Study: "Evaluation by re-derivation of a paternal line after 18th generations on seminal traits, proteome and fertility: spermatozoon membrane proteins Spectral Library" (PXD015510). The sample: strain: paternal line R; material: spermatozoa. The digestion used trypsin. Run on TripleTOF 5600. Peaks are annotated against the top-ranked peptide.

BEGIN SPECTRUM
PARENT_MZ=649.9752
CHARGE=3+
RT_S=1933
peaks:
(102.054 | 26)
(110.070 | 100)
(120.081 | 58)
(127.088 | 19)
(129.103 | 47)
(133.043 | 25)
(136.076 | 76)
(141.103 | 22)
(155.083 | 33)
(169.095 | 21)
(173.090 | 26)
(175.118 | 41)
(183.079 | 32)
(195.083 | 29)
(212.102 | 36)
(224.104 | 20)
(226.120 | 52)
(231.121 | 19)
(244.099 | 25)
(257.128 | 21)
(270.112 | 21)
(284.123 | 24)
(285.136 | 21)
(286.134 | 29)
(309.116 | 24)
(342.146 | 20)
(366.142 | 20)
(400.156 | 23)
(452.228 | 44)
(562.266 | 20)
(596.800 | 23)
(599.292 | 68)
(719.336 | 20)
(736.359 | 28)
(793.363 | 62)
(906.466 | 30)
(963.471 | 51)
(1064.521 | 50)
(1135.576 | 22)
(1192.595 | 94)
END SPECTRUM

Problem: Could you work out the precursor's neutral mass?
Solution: (m/z − 1.00728) × 3 = 1946.904 Da.

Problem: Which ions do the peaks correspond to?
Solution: 175.118 -> y1 +R, 452.228 -> y4 +GYG, 599.292 -> y5 +F, 736.359 -> y6 +H, 793.363 -> y7 +G, 906.466 -> y8 +L, 963.471 -> y9 +G, 1064.521 -> y10 +T, 1135.576 -> y11 +A, 1192.595 -> y12 +G, 596.800 -> y12^2+, 719.336 -> y6-NH3, 183.079 -> b2-H2O, 102.054 -> a1, 173.090 -> a2, 127.088 -> GP-CO internal, 155.083 -> GP internal, 226.120 -> GPA internal, 285.136 -> HF internal, 110.070 -> immonium H, 120.081 -> immonium F, 133.043 -> immonium C(cam), 136.076 -> immonium Y

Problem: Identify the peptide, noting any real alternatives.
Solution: EAGC(cam)GPALGATGLGHFGYGR, probability 0.99

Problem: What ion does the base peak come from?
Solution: The ion at m/z 110.070 is immonium H, corresponding to the immonium ion of histidine.

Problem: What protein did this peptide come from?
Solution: Scavenger receptor cysteine rich family member with 4 domains (SSC4D, A0A5F9D5T2), residues 562 to 581.

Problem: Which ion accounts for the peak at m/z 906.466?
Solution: The ion y8 gives the peak at m/z 906.466; it corresponds to the last 8 residues (LGHFGYGR), charge 1+.

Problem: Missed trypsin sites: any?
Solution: None.